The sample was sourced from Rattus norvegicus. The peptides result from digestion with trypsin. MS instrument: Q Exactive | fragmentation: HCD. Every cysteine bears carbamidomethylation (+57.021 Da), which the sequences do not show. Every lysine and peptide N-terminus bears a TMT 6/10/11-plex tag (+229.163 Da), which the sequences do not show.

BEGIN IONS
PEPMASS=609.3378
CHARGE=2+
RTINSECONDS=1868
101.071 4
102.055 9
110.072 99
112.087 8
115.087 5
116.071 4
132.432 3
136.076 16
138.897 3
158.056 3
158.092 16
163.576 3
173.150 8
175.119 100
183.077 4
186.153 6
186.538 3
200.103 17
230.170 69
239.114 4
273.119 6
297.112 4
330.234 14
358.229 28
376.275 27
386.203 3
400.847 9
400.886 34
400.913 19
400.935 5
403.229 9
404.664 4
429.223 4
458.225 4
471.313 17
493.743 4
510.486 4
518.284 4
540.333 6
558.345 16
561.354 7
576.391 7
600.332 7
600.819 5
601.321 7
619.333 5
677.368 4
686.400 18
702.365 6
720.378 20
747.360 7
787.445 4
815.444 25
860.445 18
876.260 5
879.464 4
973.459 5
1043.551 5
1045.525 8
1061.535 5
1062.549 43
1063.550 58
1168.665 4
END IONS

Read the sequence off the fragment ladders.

The precursor ion (m/z 609.3378, charge 2+) has a neutral mass of 1216.661 Da.

Here is the y series, read from the C-terminus and starting from water plus a proton (19.018):
y1 175.119: +156.101 = R
y3 403.229: +228.110 = a gap consistent with D + L/I, or E + V, or M + P
y 747.360: +344.131 = an unread stretch
y 860.445: +113.085 = L/I
From the last y ion to the intact peptide (MH+): 357.22 = Q with the terminal +229.16

With a proton (1.007) as the starting point, the b ladder from the N-terminus reads:
b1 358.229: +357.222 = Q with the terminal +229.16
b2 471.313: +113.084 = L/I
b3 558.345: +87.032 = S
b4 686.400: +128.055 = Q
b5 815.444: +129.044 = E
b7 1043.551: +228.107 = a gap consistent with D + L/I, or E + V, or M + P
MH+ - H2O - last b ion: 156.11 = R

From these steps alone: QLSQE[228.107]R. Any L could be I.

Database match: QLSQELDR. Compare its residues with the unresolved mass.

228.107 = LD (calculated 228.111)
Total: 1216.661 Da calculated, 1216.661 Da from the precursor.

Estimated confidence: 0.98
Labelled peaks: Q immonium at 101.071, E immonium at 102.055, R-NH3 immonium at 112.087, y1-NH3 at 158.092, y1 at 175.119, whole tag at 230.170, y2-NH3 at 273.119, a1 at 330.234, b1 at 358.229, y3-NH3 at 386.203, y3 at 403.229, internal LSQE at 458.225, b2 at 471.313, b3-H2O at 540.333, b3 at 558.345, prec-H2O(2+) at 600.332, prec-NH3(2+) at 600.819, prec-NH3(2+) M+1 at 601.321, b4 at 686.400, y6 at 747.360, a5 at 787.445, b5 at 815.444, y7 at 860.445, b7 at 1043.551